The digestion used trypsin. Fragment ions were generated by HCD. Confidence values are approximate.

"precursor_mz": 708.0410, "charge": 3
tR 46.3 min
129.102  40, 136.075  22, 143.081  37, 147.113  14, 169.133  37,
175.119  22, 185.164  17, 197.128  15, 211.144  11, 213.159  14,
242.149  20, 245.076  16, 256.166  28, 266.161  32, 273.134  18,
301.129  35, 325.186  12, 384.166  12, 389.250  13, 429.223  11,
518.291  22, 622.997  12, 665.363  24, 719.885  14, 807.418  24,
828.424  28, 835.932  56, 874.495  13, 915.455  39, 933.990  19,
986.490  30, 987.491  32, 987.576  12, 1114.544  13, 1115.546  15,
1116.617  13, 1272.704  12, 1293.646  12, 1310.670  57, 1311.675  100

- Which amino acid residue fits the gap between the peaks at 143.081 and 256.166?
  With a residue mass of 113.084, leucine or isoleucine (L/I) matches the gap of 113.085.

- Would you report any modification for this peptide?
  Yes, the following: carbamylation on the N-terminus.

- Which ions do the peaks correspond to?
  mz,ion
136.075,Imm-Y
143.081,b1
175.119,y1
256.166,b2
325.186,int(PVQ)
389.250,y3
429.223,int(YHK)
518.291,y4
665.363,y5
719.885,y12++
828.424,y6
915.455,y7
986.490,y8
987.491,y8 isotope
1114.544,y9
1115.546,y9 isotope
1293.646,y11-NH3
1310.670,y11

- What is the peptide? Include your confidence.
  [Carbamyl]-VLQYHKPVQASYFETLR (confidence 99%)

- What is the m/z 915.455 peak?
  m/z: 915.455 | Ion: y7 | Description: the last 7 residues (SYFETLR), charge 1+

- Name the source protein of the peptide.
  Diphosphoinositol polyphosphate phosphohydrolase 1 (NUDT3, O95989), residues 128 to 144.

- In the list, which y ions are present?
  y1, y3, y4, y5, y6, y7, y8, y9, y11 and y12.